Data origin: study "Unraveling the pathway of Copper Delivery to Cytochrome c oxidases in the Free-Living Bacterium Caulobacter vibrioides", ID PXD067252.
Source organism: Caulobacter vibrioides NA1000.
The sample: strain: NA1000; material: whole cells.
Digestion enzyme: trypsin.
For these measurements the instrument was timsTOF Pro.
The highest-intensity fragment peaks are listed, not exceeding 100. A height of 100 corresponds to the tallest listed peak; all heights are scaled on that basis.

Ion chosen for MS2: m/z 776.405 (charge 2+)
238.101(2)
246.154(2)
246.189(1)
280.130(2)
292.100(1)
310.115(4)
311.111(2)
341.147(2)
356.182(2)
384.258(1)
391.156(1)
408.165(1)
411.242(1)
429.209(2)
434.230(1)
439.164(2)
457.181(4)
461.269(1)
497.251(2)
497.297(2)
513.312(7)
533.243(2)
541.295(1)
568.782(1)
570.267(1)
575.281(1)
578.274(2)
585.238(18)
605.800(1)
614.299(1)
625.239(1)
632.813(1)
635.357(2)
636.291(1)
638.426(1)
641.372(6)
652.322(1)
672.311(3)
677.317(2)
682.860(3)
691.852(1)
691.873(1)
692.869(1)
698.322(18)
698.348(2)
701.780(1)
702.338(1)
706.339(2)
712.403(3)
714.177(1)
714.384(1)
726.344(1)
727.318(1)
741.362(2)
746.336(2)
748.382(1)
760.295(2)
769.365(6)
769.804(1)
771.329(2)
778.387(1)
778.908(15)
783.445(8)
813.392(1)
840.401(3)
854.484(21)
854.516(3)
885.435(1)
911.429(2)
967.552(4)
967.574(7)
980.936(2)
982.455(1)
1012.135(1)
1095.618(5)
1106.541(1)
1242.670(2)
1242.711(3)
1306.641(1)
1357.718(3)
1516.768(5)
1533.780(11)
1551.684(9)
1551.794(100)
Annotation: y2 246.154; b3-18 292.100; b3 310.115; b4-18 439.164; b4 457.181; y5 513.312; b11(2+) 568.782; b5 585.238; y6 641.372; b6 698.322; y7 712.403; a7 741.362; b7 769.365; y8 783.445; b8 840.401; y9 854.484; b9 911.429; y10 967.574; y11 1095.618; y12 1242.711; b13 1306.641; y13 1357.718; prec 1551.794
Assignment: GHDFQIAAAQPAVAR (prob. 99%)
Explained intensity: 64%
Protein: GTP 3',8-cyclase (moaA, Q9AC48)
Location: 328-342
Species: Caulobacter vibrioides
Measured neutral mass: 1550.795 Da
Residues whose order the peaks leave open: G1-H2, A12-V13, A14-R15